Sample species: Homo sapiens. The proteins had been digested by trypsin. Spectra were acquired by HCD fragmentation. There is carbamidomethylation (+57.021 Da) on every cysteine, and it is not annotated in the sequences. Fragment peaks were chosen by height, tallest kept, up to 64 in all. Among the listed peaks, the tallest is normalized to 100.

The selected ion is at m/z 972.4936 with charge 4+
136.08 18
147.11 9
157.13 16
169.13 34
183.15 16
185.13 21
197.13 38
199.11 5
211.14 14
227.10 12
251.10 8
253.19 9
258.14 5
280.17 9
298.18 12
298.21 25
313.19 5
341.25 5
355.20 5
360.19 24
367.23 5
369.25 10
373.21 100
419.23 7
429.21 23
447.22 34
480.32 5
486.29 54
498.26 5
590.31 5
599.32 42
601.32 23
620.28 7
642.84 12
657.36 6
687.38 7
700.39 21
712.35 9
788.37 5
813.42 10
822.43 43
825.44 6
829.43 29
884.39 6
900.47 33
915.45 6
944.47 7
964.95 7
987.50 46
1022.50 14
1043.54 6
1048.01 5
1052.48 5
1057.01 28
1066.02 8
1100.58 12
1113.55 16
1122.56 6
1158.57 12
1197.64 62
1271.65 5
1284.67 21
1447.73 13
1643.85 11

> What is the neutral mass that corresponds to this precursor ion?
3885.945 Da, obtained as 4 × (m/z − 1.00728).

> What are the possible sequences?
ALLAGGGFSTWTYRQGYDVSIPVYSPLSAEVDLPEK, probability 99%

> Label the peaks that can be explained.
136.08 → immonium Y
147.11 → y1
157.13 → a2
169.13 → internal PV-CO
183.15 → internal IP-CO
185.13 → b2
197.13 → internal PV
199.11 → internal PE-CO
211.14 → internal IP
227.10 → internal PE
251.10 → internal YS
258.14 → y2-H2O
280.17 → internal SIP-H2O
298.18 → internal SIP
298.21 → b3
341.25 → a4
355.20 → y3-H2O
360.19 → internal PVY
369.25 → b4
373.21 → y3
447.22 → internal PVYS
486.29 → y4
498.26 → internal PLSAE
590.31 → y11-H2O^2+
599.32 → y11^2+
601.32 → y5
642.84 → y12^2+
657.36 → internal PVYSPL
687.38 → b8
700.39 → y6
813.42 → y15-H2O^2+
822.43 → y15^2+
829.43 → y7
900.47 → y8
915.45 → b17^2+
987.50 → y9
1022.50 → b19^2+
1043.54 → b11-H2O
1057.01 → b20-H2O^2+
1066.02 → b20^2+
1100.58 → y10
1113.55 → b21-H2O^2+
1122.56 → b21^2+
1197.64 → y11
1284.67 → y12
1447.73 → y13
1643.85 → y15